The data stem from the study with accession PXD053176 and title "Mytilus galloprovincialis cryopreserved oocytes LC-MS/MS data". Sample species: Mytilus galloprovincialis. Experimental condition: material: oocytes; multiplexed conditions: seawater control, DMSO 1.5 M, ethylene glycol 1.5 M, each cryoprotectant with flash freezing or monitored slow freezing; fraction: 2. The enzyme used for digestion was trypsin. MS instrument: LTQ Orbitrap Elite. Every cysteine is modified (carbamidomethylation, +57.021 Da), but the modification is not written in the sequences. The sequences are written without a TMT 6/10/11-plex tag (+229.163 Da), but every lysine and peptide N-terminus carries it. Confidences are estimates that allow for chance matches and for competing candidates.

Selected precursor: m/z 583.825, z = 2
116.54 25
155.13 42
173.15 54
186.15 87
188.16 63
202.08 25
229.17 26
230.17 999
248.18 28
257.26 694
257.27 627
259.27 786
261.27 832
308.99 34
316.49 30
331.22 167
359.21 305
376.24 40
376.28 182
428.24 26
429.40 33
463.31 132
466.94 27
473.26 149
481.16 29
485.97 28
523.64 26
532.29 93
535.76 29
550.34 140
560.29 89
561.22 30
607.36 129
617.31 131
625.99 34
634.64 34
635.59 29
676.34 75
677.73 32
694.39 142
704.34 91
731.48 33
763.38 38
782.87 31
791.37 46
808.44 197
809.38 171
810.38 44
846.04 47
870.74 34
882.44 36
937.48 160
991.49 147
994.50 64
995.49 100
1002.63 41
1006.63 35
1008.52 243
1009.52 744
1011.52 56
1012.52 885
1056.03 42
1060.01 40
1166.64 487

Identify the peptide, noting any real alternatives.
ENSGSSK (almost certain, 99%)

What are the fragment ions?
376.28: y1, 463.31: y2, 550.34: y3, 607.36: y4, 694.39: y5, 808.44: y6, 359.21: b1, 473.26: b2, 560.29: b3, 617.31: b4, 704.34: b5, 791.37: b6, 331.22: a1, 532.29: a3, 676.34: a5, 763.38: a6, 1166.64: prec, 230.17: whole tag

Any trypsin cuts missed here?
No, none.

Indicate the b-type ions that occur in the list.
b1, b2, b3, b4, b5 and b6.